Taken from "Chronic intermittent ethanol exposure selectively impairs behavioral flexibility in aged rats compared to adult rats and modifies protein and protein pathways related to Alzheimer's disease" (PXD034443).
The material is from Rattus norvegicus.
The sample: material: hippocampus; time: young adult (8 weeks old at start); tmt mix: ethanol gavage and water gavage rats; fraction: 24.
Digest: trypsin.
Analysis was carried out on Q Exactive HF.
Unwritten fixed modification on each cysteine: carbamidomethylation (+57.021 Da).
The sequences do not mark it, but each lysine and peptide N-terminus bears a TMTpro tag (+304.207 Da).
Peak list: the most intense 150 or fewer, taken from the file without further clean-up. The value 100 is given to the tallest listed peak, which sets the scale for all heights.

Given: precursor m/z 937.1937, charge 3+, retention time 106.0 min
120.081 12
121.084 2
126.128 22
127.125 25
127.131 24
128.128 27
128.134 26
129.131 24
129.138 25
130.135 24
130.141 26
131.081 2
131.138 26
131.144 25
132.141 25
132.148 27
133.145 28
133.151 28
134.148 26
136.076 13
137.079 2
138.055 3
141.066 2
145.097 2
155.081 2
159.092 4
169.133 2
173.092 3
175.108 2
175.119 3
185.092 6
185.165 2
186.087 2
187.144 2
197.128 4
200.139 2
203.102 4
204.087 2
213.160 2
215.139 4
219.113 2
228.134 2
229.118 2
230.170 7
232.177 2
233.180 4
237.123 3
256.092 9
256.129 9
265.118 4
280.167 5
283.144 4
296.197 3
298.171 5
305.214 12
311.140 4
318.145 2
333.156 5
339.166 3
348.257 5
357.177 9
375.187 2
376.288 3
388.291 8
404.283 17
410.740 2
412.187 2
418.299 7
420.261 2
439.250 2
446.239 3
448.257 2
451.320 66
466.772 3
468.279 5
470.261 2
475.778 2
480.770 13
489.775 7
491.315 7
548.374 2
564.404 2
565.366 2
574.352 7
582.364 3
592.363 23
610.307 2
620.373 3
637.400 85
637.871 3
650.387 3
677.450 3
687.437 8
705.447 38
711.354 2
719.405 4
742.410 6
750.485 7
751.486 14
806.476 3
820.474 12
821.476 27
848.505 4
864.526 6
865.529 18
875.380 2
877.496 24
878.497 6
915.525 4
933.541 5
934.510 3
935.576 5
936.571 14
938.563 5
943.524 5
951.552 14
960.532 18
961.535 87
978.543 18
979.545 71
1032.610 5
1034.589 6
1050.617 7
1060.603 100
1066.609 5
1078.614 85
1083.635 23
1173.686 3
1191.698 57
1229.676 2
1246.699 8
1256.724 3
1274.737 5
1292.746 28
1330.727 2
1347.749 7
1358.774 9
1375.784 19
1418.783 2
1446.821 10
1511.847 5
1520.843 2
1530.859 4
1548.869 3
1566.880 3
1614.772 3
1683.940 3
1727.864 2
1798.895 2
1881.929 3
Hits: {"VSTIDGTVITTATYFANLWK": "near certain"}
PTMs: only the fixed ones
Formula: C118[13C]14H207N25[15N]4O37
Calculated monoisotopic mass: 2808.5559 Da
Precursor mass error: +1.2 ppm
Share of listed intensity explained: 47%
Bonds covered: 11 of 19
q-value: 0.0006
Neutral mass: 2808.559 Da
Ion assignments:
  120.08 imm(F)
  121.08 imm(F) isotope
  126.13 reporter ion
  127.13 reporter ion
  127.13 reporter ion
  128.13 reporter ion
  128.13 reporter ion
  129.13 reporter ion
  129.14 reporter ion
  130.14 reporter ion
  130.14 reporter ion
  131.14 reporter ion
  131.14 reporter ion
  132.14 reporter ion
  132.15 reporter ion
  133.15 reporter ion
  133.15 reporter ion
  134.15 reporter ion
  136.08 imm(Y)
  137.08 imm(Y) isotope
  159.09 imm(W)
  305.21 tag ion
  333.16 int(FAN)
  375.19 int(TTAT)
  376.29 a1
  404.28 b1
  412.19 int(TYF)
  446.24 int(FANL)
  451.32 y1
  491.32 b2
  574.35 b3-18
  592.36 b3
  620.37 y2-17
  637.40 y2
  677.45 a4
  687.44 b4-18
  705.45 b4
  750.49 y3
  820.47 b5
  864.53 y4
  877.50 b6
  878.50 b6 isotope
  960.53 b7-18
  978.54 b7